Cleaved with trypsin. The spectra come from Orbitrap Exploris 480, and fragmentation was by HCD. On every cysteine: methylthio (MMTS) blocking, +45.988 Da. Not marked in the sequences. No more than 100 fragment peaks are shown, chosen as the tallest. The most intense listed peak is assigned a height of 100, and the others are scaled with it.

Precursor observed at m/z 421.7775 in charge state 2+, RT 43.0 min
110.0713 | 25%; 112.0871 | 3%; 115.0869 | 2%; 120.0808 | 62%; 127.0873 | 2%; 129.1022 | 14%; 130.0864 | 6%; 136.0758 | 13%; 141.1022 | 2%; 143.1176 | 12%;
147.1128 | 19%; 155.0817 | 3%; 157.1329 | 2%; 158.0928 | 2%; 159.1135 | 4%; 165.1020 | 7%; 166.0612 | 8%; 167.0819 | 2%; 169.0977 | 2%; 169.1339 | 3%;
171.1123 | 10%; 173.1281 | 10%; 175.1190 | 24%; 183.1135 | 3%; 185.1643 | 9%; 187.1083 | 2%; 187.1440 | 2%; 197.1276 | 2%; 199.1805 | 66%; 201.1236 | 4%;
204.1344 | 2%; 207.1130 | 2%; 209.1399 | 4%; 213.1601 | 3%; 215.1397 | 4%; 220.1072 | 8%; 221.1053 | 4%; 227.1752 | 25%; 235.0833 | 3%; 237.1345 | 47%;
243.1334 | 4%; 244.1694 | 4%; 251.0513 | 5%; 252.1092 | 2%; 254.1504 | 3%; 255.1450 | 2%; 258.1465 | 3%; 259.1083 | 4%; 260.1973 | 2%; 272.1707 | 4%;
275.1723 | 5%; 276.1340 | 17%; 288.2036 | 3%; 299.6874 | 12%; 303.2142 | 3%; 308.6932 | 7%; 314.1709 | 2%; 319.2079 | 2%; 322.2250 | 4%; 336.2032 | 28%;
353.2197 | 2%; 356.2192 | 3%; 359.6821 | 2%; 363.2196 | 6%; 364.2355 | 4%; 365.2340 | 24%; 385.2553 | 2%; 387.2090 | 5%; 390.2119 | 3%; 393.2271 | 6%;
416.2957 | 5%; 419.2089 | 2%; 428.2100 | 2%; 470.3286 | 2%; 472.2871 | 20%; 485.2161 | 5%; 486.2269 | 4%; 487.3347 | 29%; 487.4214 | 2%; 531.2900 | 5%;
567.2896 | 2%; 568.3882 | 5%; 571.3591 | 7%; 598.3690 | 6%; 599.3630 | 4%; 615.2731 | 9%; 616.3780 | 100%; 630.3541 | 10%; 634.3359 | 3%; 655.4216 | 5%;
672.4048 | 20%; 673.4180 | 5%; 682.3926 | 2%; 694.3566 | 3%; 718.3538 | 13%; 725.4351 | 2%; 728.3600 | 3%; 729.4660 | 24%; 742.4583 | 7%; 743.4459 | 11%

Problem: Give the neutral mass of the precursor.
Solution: The expression (m/z − 1.00728) × 2 evaluates to 841.540 Da.

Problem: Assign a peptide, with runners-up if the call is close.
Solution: IIEARLK (99%)

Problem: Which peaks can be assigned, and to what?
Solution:
immonium R-17: 112.0871
y1-18: 129.1022
y1-17: 130.0864
y1: 147.1128
a2: 199.1805
b2: 227.1752
y4^2: 244.1694
y2: 260.1973
y5-18^2: 299.6874
y5^2: 308.6932
internal IEA: 314.1709
b3: 356.2192
y6^2: 365.2340
y3: 416.2957
y4: 487.3347
y5-18: 598.3690
y5: 616.3780
y6: 729.4660

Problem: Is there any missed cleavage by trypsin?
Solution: The missed-cleavage count is 1, with no cut after R5.